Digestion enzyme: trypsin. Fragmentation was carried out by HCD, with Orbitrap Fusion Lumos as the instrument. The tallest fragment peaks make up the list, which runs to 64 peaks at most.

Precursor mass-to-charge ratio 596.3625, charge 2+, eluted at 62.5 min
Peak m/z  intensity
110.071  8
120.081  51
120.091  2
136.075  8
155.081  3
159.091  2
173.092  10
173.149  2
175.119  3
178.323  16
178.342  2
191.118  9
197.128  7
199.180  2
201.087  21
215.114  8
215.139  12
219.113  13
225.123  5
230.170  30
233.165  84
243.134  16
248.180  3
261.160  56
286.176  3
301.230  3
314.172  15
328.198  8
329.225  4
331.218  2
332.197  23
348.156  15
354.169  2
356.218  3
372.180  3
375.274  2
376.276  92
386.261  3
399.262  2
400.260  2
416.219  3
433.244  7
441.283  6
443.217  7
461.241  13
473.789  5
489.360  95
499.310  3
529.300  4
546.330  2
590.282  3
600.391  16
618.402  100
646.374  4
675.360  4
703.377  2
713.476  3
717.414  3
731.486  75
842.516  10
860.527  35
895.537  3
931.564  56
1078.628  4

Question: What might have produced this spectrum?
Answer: LFAELEIK[+229.1629] [near certain]

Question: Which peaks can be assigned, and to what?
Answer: y1 = 376.276, y2 = 489.360, y3 = 618.402, y4 = 731.486, y5 = 860.527, y6 = 931.564, y7 = 1078.628, b2 = 261.160, b3 = 332.197, b4 = 461.241, y3-H2O = 600.391, y4-H2O = 713.476, y5-H2O = 842.516, a2 = 233.165, a4 = 433.244, int(AE-CO) = 173.092, int(FA-CO) = 191.118, int(AE) = 201.087, int(EL-CO) = 215.139, int(FA) = 219.113, int(EL-H2O) = 225.123, int(EL) = 243.134, int(AEL) = 314.172, int(FAE) = 348.156, int(LEI) = 356.218, int(AELE) = 443.217, Imm-F = 120.081, tag ion = 230.170

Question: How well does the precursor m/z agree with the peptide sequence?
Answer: Calculated m/z: 596.3630; error: -0.8 ppm.

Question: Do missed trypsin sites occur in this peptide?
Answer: No missed cleavages.